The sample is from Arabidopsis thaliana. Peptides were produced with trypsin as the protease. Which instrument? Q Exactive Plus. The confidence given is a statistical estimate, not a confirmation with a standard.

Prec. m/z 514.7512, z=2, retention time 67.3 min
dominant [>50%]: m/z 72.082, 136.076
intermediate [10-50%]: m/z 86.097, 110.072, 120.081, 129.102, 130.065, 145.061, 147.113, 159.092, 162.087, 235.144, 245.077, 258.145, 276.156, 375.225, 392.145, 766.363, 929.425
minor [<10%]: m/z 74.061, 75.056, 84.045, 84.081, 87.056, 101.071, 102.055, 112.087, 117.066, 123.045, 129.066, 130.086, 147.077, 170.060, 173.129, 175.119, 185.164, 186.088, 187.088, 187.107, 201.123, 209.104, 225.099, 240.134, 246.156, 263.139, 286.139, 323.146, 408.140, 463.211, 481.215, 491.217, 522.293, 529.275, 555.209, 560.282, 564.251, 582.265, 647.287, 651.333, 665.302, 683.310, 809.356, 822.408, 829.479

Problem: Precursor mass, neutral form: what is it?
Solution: Result 1027.488 Da; calc: (m/z − 1.00728) × 2.

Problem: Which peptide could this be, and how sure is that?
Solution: VYDEFVEK 0.99

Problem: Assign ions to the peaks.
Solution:
72.082  imm V
84.045  imm E-H2O
84.081  imm K-NH3
102.055  imm E
120.081  imm F
129.102  y1-H2O+
130.086  y1-NH3+
136.076  imm Y
147.113  y1+
235.144  a2+
245.077  int DE
258.145  y2-H2O+
263.139  b2+
276.156  y2+
375.225  y3+
392.145  int DEF
408.140  int YDE
491.217  int DEFV
522.293  y4+
555.209  int YDEF
651.333  y5+
766.363  y6+
929.425  y7+

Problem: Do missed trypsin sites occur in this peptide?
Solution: Missed cleavages: none.

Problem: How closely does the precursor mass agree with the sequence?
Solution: With a calculated m/z of 514.7504, the error comes to +1.6 ppm.